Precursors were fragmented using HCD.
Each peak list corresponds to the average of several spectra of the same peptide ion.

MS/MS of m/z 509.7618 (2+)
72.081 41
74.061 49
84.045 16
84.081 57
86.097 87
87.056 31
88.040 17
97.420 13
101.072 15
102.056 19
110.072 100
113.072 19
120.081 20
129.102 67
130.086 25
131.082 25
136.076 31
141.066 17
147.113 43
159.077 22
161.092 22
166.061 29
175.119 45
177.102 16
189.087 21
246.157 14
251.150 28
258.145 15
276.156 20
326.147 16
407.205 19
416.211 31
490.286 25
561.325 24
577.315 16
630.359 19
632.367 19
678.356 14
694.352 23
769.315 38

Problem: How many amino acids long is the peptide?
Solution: Number of residues: 10.

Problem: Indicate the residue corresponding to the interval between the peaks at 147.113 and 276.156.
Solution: The gap comes to 129.043. The residue that fits is glutamate (E), residue mass 129.043.

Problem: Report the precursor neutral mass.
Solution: Computed: 1017.509 Da. Method: (m/z − 1.00728) × 2.

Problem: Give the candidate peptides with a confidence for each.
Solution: GTNNAATLEK (prob. 99%)

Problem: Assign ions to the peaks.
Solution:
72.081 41 ?
74.061 49 Imm-T
84.045 16 Imm-E-H2O
84.081 57 Imm-K-NH3
86.097 87 Imm-L/I
87.056 31 Imm-N
88.040 17 ?
97.420 13 ?
101.072 15 ?
102.056 19 Imm-E
110.072 100 ?
113.072 19 ?
120.081 20 ?
129.102 67 y_1-H2O
130.086 25 y_1-NH3
131.082 25 a_2
136.076 31 ?
141.066 17 b_2-H2O
147.113 43 y_1
159.077 22 b_2
161.092 22 ?
166.061 29 ?
175.119 45 ?
177.102 16 ?
189.087 21 ?
246.157 14 ?
251.150 28 ?
258.145 15 y_2-H2O
276.156 20 y_2
326.147 16 ?
407.205 19 ?
416.211 31 ?
490.286 25 y_4
561.325 24 y_5
577.315 16 ?
630.359 19 ?
632.367 19 y_6
678.356 14 ?
694.352 23 ?
769.315 38 ?